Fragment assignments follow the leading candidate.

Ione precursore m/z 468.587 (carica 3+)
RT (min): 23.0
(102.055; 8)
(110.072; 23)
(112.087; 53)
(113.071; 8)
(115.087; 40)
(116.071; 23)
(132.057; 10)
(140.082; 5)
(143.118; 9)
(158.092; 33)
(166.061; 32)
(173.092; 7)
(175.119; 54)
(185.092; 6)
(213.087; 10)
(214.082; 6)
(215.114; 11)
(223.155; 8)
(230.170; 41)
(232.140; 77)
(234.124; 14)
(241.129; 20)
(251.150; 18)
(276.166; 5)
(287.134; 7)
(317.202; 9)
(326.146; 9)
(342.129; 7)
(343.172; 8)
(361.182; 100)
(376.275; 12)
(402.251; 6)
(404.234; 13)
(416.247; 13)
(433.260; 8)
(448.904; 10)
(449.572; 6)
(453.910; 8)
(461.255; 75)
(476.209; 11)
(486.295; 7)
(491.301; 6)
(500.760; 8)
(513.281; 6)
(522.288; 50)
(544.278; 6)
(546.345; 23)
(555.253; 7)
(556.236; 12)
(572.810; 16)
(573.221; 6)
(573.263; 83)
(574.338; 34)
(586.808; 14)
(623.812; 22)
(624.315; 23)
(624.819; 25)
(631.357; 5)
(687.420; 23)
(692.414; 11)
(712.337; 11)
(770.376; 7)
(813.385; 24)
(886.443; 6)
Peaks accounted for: 175.12 -> y1+, 232.14 -> y2+, 361.18 -> y3+, 476.21 -> y4+, 573.26 -> y5+, 287.13 -> y5++, 500.76 -> y9++, 544.28 -> y10++, 317.20 -> b1+, 404.23 -> b2+, 461.26 -> b3+, 574.34 -> b4+, 416.25 -> b6++, 522.29 -> b8++, 586.81 -> b9++, 158.09 -> y1-NH3+, 215.11 -> y2-NH3+, 343.17 -> y3-H2O+, 555.25 -> y5-H2O+, 556.24 -> y5-NH3+, 712.34 -> y6-NH3+, 813.39 -> y7-NH3+, 513.28 -> b8-H2O++, 433.26 -> a3+, 546.35 -> a4+, 185.09 -> internal PD-CO, 213.09 -> internal PD, 342.13 -> internal PDE, 102.06 -> immonium E, 112.09 -> immonium R-NH3, 230.17 -> whole tag
First choice: [TMT6plex]-SSGITRPDEGR
Assignment confidence: 99%
Lower-ranked matches: none found
Modifications: a TMT 6/10/11-plex tag on the N-terminus
Molecular formula: C54[13C]4H99N18[15N]O21
Calculated monoisotopic mass: 1402.7367 Da
Share of listed intensity explained: 65%
Bonds covered: 9 of 10
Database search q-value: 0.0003
Species: Oryctolagus cuniculus
Observed mass: 1402.739 Da

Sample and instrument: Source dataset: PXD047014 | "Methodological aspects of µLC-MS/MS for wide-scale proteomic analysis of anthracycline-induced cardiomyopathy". Sample origin: Oryctolagus cuniculus. Recorded for this sample: strain: New Zealand White; material: left ventricular myocardium; tmt channels: daunorubicin-treated and saline control, 3 animals each. Proteins were subjected to digestion with trypsin. Precursors were fragmented using HCD; instrument: Q Exactive.